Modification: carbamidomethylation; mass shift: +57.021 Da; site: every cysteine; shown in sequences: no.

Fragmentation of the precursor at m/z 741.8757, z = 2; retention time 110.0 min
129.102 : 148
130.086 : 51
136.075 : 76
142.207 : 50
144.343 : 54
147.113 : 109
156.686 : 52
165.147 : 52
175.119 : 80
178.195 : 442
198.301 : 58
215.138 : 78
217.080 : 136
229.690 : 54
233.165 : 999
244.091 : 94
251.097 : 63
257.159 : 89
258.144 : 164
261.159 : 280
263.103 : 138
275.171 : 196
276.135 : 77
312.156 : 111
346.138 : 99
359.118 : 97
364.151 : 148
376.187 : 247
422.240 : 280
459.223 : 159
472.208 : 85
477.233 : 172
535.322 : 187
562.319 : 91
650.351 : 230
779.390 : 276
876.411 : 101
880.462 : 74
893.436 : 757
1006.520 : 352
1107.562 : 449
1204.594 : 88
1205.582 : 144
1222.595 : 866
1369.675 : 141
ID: LFDTLNEDLFQK
Certainty: confident
Backbone bonds with an ion: 11 of 11 | Protein match: Heat shock 70 kDa protein 13 (HSPA13, P48723) | Species: Homo sapiens | Order not fixed by the main ion series: none
Ion assignments: y1 at 147.113 | y2 at 275.171 | y3 at 422.240 | y4 at 535.322 | y5 at 650.351 | y6 at 779.390 | y7 at 893.436 | y8 at 1006.520 | y9 at 1107.562 | y10 at 1222.595 | y11 at 1369.675 | b2 at 261.159 | b3 at 376.187 | b4 at 477.233 | y1-H2O at 129.102 | y1-NH3 at 130.086 | y2-H2O at 257.159 | y2-NH3 at 258.144 | y7-NH3 at 876.411 | y10-H2O at 1204.594 | b4-H2O at 459.223 | a2 at 233.165 | int(TL) at 215.138 | int(DT) at 217.080 | int(NE) at 244.091 | int(FD) at 263.103 | int(FQ) at 276.135 | int(FDT-H2O) at 346.138 | int(NED) at 359.118 | int(FDT) at 364.151

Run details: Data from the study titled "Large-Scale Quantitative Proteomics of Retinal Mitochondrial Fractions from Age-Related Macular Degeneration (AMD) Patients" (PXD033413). The sample material stems from Homo sapiens. Experimental condition: material: retinal pigment epithelium, organelle-enriched fraction; clinical group: early AMD (Minnesota Grading System stage 2). Protein digestion was performed with trypsin. Instrument = Orbitrap Fusion Lumos.